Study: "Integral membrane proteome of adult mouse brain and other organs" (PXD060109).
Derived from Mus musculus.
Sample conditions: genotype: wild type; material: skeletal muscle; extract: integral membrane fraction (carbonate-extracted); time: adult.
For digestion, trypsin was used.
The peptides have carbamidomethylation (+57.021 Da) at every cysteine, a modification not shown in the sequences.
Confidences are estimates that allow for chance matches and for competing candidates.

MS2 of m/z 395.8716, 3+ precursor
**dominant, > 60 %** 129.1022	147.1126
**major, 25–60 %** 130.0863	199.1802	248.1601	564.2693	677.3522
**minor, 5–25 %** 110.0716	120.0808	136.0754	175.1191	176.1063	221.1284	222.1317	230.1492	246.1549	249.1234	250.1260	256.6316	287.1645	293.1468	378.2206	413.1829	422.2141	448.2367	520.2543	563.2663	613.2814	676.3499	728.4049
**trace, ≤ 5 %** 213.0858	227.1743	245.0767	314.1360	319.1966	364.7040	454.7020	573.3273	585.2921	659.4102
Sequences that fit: unknown
Precursor neutral mass: 1184.593 Da